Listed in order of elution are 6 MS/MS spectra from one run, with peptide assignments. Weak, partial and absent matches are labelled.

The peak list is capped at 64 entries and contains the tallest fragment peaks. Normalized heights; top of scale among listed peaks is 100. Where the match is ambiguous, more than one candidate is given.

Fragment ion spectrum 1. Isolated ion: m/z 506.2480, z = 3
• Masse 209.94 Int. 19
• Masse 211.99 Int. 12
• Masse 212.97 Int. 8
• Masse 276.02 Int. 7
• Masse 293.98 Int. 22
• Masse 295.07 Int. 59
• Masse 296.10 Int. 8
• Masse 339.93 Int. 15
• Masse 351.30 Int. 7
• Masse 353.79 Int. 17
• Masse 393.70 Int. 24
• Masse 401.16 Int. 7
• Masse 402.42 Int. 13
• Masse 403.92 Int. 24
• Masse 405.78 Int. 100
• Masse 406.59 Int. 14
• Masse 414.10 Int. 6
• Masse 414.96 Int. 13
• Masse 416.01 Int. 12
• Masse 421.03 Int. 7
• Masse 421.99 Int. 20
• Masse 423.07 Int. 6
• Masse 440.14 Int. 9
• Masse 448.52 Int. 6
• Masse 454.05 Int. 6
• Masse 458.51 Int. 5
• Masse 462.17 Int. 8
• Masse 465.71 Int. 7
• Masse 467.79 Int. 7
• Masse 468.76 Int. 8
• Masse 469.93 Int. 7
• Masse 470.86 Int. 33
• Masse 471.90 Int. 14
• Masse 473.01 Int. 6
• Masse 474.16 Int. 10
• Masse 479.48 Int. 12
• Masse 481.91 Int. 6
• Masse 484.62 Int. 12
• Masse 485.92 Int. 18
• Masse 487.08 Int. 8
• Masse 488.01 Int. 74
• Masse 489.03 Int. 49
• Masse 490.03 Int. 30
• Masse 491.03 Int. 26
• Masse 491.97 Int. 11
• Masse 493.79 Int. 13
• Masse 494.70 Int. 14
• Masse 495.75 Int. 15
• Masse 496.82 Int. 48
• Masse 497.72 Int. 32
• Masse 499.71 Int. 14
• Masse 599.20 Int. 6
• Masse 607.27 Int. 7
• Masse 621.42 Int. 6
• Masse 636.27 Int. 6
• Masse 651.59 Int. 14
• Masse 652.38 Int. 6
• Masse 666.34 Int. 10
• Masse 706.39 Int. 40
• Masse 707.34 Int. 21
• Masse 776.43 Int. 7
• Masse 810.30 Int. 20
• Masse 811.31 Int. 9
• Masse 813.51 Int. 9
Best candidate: unidentified

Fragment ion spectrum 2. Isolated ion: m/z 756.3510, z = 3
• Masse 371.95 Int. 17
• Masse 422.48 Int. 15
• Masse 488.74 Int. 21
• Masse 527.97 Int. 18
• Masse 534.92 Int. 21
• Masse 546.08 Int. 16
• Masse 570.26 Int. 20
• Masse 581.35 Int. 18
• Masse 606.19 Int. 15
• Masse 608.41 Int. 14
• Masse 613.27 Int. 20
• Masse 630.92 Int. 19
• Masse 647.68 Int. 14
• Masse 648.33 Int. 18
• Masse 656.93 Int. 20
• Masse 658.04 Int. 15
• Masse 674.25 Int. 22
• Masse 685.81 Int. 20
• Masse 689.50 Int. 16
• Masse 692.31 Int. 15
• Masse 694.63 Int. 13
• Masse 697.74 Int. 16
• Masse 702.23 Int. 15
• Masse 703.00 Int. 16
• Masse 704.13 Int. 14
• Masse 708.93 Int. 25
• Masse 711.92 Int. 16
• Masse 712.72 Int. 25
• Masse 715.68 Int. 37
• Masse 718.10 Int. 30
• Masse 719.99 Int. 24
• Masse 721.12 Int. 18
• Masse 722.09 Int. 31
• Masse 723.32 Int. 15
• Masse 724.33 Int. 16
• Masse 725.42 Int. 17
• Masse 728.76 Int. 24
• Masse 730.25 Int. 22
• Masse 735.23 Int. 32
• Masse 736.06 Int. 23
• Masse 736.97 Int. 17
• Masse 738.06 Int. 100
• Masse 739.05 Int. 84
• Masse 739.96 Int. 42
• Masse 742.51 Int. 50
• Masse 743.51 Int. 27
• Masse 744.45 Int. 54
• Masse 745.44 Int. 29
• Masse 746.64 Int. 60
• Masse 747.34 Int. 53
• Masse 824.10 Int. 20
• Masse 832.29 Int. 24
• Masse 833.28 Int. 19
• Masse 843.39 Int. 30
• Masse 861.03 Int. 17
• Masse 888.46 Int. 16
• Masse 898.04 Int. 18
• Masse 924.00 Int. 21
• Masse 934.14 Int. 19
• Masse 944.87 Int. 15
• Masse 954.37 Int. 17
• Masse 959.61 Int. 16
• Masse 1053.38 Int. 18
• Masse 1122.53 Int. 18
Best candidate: SDEAAETQAEDEFTPVSVVNK via the M+1 peak (very low)
Identified fragments:
• Masse 371.95 Int. 17 unknown
• Masse 422.48 Int. 15 unknown
• Masse 488.74 Int. 21 unknown
• Masse 527.97 Int. 18 unknown
• Masse 534.92 Int. 21 unknown
• Masse 546.08 Int. 16 unknown
• Masse 570.26 Int. 20 unknown
• Masse 581.35 Int. 18 unknown
• Masse 606.19 Int. 15 unknown
• Masse 608.41 Int. 14 unknown
• Masse 613.27 Int. 20 unknown
• Masse 630.92 Int. 19 unknown
• Masse 647.68 Int. 14 unknown
• Masse 648.33 Int. 18 unknown
• Masse 656.93 Int. 20 unknown
• Masse 658.04 Int. 15 unknown
• Masse 674.25 Int. 22 unknown
• Masse 685.81 Int. 20 unknown
• Masse 689.50 Int. 16 unknown
• Masse 692.31 Int. 15 unknown
• Masse 694.63 Int. 13 unknown
• Masse 697.74 Int. 16 unknown
• Masse 702.23 Int. 15 unknown
• Masse 703.00 Int. 16 unknown
• Masse 704.13 Int. 14 unknown
• Masse 708.93 Int. 25 unknown
• Masse 711.92 Int. 16 unknown
• Masse 712.72 Int. 25 unknown
• Masse 715.68 Int. 37 unknown
• Masse 718.10 Int. 30 y13++
• Masse 719.99 Int. 24 unknown
• Masse 721.12 Int. 18 unknown
• Masse 722.09 Int. 31 unknown
• Masse 723.32 Int. 15 unknown
• Masse 724.33 Int. 16 unknown
• Masse 725.42 Int. 17 y7-NH3+
• Masse 728.76 Int. 24 unknown
• Masse 730.25 Int. 22 unknown
• Masse 735.23 Int. 32 unknown
• Masse 736.06 Int. 23 unknown
• Masse 736.97 Int. 17 unknown
• Masse 738.06 Int. 100 unknown
• Masse 739.05 Int. 84 unknown
• Masse 739.96 Int. 42 unknown
• Masse 742.51 Int. 50 y7+
• Masse 743.51 Int. 27 y7+ iso1
• Masse 744.45 Int. 54 unknown
• Masse 745.44 Int. 29 unknown
• Masse 746.64 Int. 60 unknown
• Masse 747.34 Int. 53 unknown
• Masse 824.10 Int. 20 unknown
• Masse 832.29 Int. 24 b8+ or y15++
• Masse 833.28 Int. 19 unknown
• Masse 843.39 Int. 30 y8+
• Masse 861.03 Int. 17 b16++
• Masse 888.46 Int. 16 unknown
• Masse 898.04 Int. 18 unknown
• Masse 924.00 Int. 21 unknown
• Masse 934.14 Int. 19 unknown
• Masse 944.87 Int. 15 unknown
• Masse 954.37 Int. 17 unknown
• Masse 959.61 Int. 16 unknown
• Masse 1053.38 Int. 18 unknown
• Masse 1122.53 Int. 18 unknown

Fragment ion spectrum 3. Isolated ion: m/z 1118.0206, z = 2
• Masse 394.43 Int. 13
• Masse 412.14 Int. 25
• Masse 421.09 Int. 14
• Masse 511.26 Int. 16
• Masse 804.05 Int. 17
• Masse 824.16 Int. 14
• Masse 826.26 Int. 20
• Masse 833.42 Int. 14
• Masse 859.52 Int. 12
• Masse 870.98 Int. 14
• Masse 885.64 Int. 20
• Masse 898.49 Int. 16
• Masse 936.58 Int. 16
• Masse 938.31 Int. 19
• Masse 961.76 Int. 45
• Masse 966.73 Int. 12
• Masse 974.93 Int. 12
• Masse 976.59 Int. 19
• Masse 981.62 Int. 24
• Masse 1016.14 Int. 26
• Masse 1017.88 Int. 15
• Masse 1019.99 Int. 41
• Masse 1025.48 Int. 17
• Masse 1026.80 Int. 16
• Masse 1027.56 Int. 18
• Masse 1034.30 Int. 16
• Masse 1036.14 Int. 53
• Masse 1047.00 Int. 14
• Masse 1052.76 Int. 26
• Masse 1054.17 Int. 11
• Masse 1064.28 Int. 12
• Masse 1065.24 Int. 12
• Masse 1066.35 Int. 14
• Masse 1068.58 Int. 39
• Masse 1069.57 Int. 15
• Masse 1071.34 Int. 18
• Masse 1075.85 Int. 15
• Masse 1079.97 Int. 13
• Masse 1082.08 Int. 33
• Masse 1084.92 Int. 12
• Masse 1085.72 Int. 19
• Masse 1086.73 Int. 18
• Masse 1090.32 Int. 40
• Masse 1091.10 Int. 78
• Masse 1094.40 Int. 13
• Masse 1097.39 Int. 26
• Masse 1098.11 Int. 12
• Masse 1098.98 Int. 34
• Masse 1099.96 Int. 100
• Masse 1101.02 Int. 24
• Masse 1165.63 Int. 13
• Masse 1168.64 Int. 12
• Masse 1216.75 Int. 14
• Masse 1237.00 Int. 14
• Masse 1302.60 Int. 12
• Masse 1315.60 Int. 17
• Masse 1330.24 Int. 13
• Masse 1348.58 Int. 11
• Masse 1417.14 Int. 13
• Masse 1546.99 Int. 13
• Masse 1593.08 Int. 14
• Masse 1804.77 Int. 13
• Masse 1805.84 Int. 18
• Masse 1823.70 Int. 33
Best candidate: GLSSVMTDQNMEDSDIVPAPK via the M+1 peak (low)
Identified fragments:
• Masse 394.43 Int. 13 unknown
• Masse 412.14 Int. 25 y4+
• Masse 421.09 Int. 14 unknown
• Masse 511.26 Int. 16 y5+
• Masse 804.05 Int. 17 unknown
• Masse 824.16 Int. 14 unknown
• Masse 826.26 Int. 20 y8+
• Masse 833.42 Int. 14 unknown
• Masse 859.52 Int. 12 unknown
• Masse 870.98 Int. 14 unknown
• Masse 885.64 Int. 20 unknown
• Masse 898.49 Int. 16 unknown
• Masse 936.58 Int. 16 unknown
• Masse 938.31 Int. 19 unknown
• Masse 961.76 Int. 45 unknown
• Masse 966.73 Int. 12 unknown
• Masse 974.93 Int. 12 unknown
• Masse 976.59 Int. 19 unknown
• Masse 981.62 Int. 24 unknown
• Masse 1016.14 Int. 26 unknown
• Masse 1017.88 Int. 15 unknown
• Masse 1019.99 Int. 41 unknown
• Masse 1025.48 Int. 17 unknown
• Masse 1026.80 Int. 16 unknown
• Masse 1027.56 Int. 18 unknown
• Masse 1034.30 Int. 16 unknown
• Masse 1036.14 Int. 53 unknown
• Masse 1047.00 Int. 14 unknown
• Masse 1052.76 Int. 26 unknown
• Masse 1054.17 Int. 11 unknown
• Masse 1064.28 Int. 12 unknown
• Masse 1065.24 Int. 12 unknown
• Masse 1066.35 Int. 14 unknown
• Masse 1068.58 Int. 39 unknown
• Masse 1069.57 Int. 15 unknown
• Masse 1071.34 Int. 18 unknown
• Masse 1075.85 Int. 15 unknown
• Masse 1079.97 Int. 13 unknown
• Masse 1082.08 Int. 33 unknown
• Masse 1084.92 Int. 12 unknown
• Masse 1085.72 Int. 19 unknown
• Masse 1086.73 Int. 18 unknown
• Masse 1090.32 Int. 40 unknown
• Masse 1091.10 Int. 78 unknown
• Masse 1094.40 Int. 13 unknown
• Masse 1097.39 Int. 26 unknown
• Masse 1098.11 Int. 12 unknown
• Masse 1098.98 Int. 34 unknown
• Masse 1099.96 Int. 100 unknown
• Masse 1101.02 Int. 24 unknown
• Masse 1165.63 Int. 13 unknown
• Masse 1168.64 Int. 12 unknown
• Masse 1216.75 Int. 14 unknown
• Masse 1237.00 Int. 14 unknown
• Masse 1302.60 Int. 12 unknown
• Masse 1315.60 Int. 17 y12+
• Masse 1330.24 Int. 13 unknown
• Masse 1348.58 Int. 11 unknown
• Masse 1417.14 Int. 13 unknown
• Masse 1546.99 Int. 13 unknown
• Masse 1593.08 Int. 14 unknown
• Masse 1804.77 Int. 13 b17-H2O+
• Masse 1805.84 Int. 18 b17-NH3+
• Masse 1823.70 Int. 33 unknown

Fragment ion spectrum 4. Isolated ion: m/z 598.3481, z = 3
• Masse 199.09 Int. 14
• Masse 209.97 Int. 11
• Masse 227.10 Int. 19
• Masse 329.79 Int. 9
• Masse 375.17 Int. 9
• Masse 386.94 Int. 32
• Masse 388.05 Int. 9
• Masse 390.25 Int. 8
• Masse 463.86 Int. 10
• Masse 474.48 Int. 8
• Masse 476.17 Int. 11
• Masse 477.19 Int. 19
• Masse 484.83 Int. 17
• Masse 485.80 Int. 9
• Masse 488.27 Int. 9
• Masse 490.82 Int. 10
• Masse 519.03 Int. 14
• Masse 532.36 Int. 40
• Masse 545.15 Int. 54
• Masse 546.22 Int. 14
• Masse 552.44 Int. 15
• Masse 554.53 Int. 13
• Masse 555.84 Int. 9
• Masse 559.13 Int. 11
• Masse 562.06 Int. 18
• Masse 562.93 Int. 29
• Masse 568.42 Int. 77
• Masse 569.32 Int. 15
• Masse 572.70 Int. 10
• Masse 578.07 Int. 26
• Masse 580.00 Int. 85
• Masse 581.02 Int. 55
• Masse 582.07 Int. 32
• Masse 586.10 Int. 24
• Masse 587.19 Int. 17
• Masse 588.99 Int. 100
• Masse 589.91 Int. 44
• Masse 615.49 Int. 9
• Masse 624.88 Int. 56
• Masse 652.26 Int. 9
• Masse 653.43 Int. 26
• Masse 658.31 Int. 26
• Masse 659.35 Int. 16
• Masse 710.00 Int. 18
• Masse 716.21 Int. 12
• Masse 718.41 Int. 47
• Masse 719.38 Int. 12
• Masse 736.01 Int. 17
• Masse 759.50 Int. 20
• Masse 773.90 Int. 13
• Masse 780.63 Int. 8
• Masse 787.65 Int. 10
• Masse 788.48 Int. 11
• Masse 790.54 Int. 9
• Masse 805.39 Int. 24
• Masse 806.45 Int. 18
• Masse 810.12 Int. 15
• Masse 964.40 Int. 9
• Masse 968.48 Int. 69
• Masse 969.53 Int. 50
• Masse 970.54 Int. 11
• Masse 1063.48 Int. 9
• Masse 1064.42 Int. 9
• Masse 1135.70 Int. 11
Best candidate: IPVVNEQQQVIGIVTR (high)
Identified fragments:
• Masse 199.09 Int. 14 unknown
• Masse 209.97 Int. 11 unknown
• Masse 227.10 Int. 19 unknown
• Masse 329.79 Int. 9 y6++
• Masse 375.17 Int. 9 y3+
• Masse 386.94 Int. 32 unknown
• Masse 388.05 Int. 9 unknown
• Masse 390.25 Int. 8 unknown
• Masse 463.86 Int. 10 unknown
• Masse 474.48 Int. 8 unknown
• Masse 476.17 Int. 11 unknown
• Masse 477.19 Int. 19 unknown
• Masse 484.83 Int. 17 unknown
• Masse 485.80 Int. 9 unknown
• Masse 488.27 Int. 9 y4+
• Masse 490.82 Int. 10 unknown
• Masse 519.03 Int. 14 b9++
• Masse 532.36 Int. 40 unknown
• Masse 545.15 Int. 54 y5+
• Masse 546.22 Int. 14 y5+ iso1
• Masse 552.44 Int. 15 unknown
• Masse 554.53 Int. 13 unknown
• Masse 555.84 Int. 9 unknown
• Masse 559.13 Int. 11 unknown
• Masse 562.06 Int. 18 unknown
• Masse 562.93 Int. 29 unknown
• Masse 568.42 Int. 77 b10++
• Masse 569.32 Int. 15 unknown
• Masse 572.70 Int. 10 unknown
• Masse 578.07 Int. 26 unknown
• Masse 580.00 Int. 85 unknown
• Masse 581.02 Int. 55 unknown
• Masse 582.07 Int. 32 unknown
• Masse 586.10 Int. 24 unknown
• Masse 587.19 Int. 17 unknown
• Masse 588.99 Int. 100 unknown
• Masse 589.91 Int. 44 unknown
• Masse 615.49 Int. 9 unknown
• Masse 624.88 Int. 56 b11++
• Masse 652.26 Int. 9 b6+
• Masse 653.43 Int. 26 b12++
• Masse 658.31 Int. 26 y6+
• Masse 659.35 Int. 16 unknown
• Masse 710.00 Int. 18 b13++
• Masse 716.21 Int. 12 unknown
• Masse 718.41 Int. 47 unknown
• Masse 719.38 Int. 12 unknown
• Masse 736.01 Int. 17 unknown
• Masse 759.50 Int. 20 b14++
• Masse 773.90 Int. 13 unknown
• Masse 780.63 Int. 8 unknown
• Masse 787.65 Int. 10 unknown
• Masse 788.48 Int. 11 unknown
• Masse 790.54 Int. 9 unknown
• Masse 805.39 Int. 24 unknown
• Masse 806.45 Int. 18 unknown
• Masse 810.12 Int. 15 b15++
• Masse 964.40 Int. 9 unknown
• Masse 968.48 Int. 69 unknown
• Masse 969.53 Int. 50 unknown
• Masse 970.54 Int. 11 unknown
• Masse 1063.48 Int. 9 unknown
• Masse 1064.42 Int. 9 unknown
• Masse 1135.70 Int. 11 b10+

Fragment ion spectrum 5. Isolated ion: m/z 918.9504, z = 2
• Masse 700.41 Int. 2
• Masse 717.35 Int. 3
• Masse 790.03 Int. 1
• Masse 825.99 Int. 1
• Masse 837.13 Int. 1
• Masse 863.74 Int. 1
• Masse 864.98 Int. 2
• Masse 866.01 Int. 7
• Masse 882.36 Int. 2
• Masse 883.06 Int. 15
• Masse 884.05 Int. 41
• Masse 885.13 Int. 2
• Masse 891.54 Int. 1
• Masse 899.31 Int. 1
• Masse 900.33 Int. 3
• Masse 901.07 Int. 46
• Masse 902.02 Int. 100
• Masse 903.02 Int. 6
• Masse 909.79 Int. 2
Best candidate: GEALTFEDGNVTLVESR (low)
Identified fragments:
• Masse 700.41 Int. 2 unknown
• Masse 717.35 Int. 3 unknown
• Masse 790.03 Int. 1 unknown
• Masse 825.99 Int. 1 unknown
• Masse 837.13 Int. 1 unknown
• Masse 863.74 Int. 1 unknown
• Masse 864.98 Int. 2 unknown
• Masse 866.01 Int. 7 unknown
• Masse 882.36 Int. 2 unknown
• Masse 883.06 Int. 15 unknown
• Masse 884.05 Int. 41 unknown
• Masse 885.13 Int. 2 unknown
• Masse 891.54 Int. 1 unknown
• Masse 899.31 Int. 1 unknown
• Masse 900.33 Int. 3 y8-NH3+
• Masse 901.07 Int. 46 unknown
• Masse 902.02 Int. 100 unknown
• Masse 903.02 Int. 6 unknown
• Masse 909.79 Int. 2 unknown

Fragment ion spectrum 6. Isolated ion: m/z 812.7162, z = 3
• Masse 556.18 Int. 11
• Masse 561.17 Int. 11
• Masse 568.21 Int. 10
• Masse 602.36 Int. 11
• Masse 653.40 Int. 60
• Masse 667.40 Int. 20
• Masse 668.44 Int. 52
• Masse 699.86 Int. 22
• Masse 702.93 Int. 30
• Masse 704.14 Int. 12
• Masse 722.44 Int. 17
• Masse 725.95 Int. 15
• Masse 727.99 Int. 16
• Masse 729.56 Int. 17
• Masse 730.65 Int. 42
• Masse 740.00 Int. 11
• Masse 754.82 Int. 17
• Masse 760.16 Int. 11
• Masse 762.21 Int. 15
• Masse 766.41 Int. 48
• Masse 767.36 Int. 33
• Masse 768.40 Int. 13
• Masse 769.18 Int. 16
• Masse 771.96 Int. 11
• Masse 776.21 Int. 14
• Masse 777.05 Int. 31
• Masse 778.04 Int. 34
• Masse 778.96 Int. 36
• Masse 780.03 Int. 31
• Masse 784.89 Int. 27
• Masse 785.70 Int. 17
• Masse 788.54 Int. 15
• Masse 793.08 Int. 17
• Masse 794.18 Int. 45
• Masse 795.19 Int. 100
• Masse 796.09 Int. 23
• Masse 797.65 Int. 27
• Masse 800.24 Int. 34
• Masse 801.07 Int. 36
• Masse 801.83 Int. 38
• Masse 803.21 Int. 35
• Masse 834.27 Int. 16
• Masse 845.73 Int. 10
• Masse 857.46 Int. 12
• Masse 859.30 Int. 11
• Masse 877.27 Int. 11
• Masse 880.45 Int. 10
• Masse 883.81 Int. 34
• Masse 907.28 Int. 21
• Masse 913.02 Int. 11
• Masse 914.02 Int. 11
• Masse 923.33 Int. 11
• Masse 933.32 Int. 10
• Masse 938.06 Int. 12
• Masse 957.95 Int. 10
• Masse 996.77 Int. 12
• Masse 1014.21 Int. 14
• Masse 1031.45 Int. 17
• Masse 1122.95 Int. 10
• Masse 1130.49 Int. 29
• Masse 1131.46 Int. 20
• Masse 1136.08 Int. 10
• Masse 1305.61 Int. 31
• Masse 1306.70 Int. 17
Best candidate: MQVTDADGNVVPNLFC(+57.02)IGDANGK via the M+1 peak (low)
Identified fragments:
• Masse 556.18 Int. 11 unknown
• Masse 561.17 Int. 11 y6+
• Masse 568.21 Int. 10 unknown
• Masse 602.36 Int. 11 unknown
• Masse 653.40 Int. 60 y12++
• Masse 667.40 Int. 20 unknown
• Masse 668.44 Int. 52 unknown
• Masse 699.86 Int. 22 unknown
• Masse 702.93 Int. 30 y13++
• Masse 704.14 Int. 12 unknown
• Masse 722.44 Int. 17 unknown
• Masse 725.95 Int. 15 unknown
• Masse 727.99 Int. 16 b14++
• Masse 729.56 Int. 17 unknown
• Masse 730.65 Int. 42 unknown
• Masse 740.00 Int. 11 unknown
• Masse 754.82 Int. 17 unknown
• Masse 760.16 Int. 11 unknown
• Masse 762.21 Int. 15 unknown
• Masse 766.41 Int. 48 unknown
• Masse 767.36 Int. 33 unknown
• Masse 768.40 Int. 13 unknown
• Masse 769.18 Int. 16 unknown
• Masse 771.96 Int. 11 unknown
• Masse 776.21 Int. 14 unknown
• Masse 777.05 Int. 31 unknown
• Masse 778.04 Int. 34 unknown
• Masse 778.96 Int. 36 unknown
• Masse 780.03 Int. 31 unknown
• Masse 784.89 Int. 27 unknown
• Masse 785.70 Int. 17 unknown
• Masse 788.54 Int. 15 unknown
• Masse 793.08 Int. 17 unknown
• Masse 794.18 Int. 45 unknown
• Masse 795.19 Int. 100 unknown
• Masse 796.09 Int. 23 unknown
• Masse 797.65 Int. 27 unknown
• Masse 800.24 Int. 34 unknown
• Masse 801.07 Int. 36 unknown
• Masse 801.83 Int. 38 b15++
• Masse 803.21 Int. 35 unknown
• Masse 834.27 Int. 16 y8+
• Masse 845.73 Int. 10 unknown
• Masse 857.46 Int. 12 unknown
• Masse 859.30 Int. 11 unknown
• Masse 877.27 Int. 11 unknown
• Masse 880.45 Int. 10 unknown
• Masse 883.81 Int. 34 unknown
• Masse 907.28 Int. 21 unknown
• Masse 913.02 Int. 11 unknown
• Masse 914.02 Int. 11 unknown
• Masse 923.33 Int. 11 unknown
• Masse 933.32 Int. 10 unknown
• Masse 938.06 Int. 12 b17++
• Masse 957.95 Int. 10 unknown
• Masse 996.77 Int. 12 unknown
• Masse 1014.21 Int. 14 unknown
• Masse 1031.45 Int. 17 b10+
• Masse 1122.95 Int. 10 unknown
• Masse 1130.49 Int. 29 b11+
• Masse 1131.46 Int. 20 b11+ iso1
• Masse 1136.08 Int. 10 unknown
• Masse 1305.61 Int. 31 y12+
• Masse 1306.70 Int. 17 y12+ iso1

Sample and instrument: Only two runs are present: one labelled as a control and one labelled 'PDSSalt', probably a salt treatment or a different sample type. For digestion, trypsin was used. The technique used to fragment the peptides was CID. Low-resolution MS/MS; allow 0.5 m/z on fragment masses.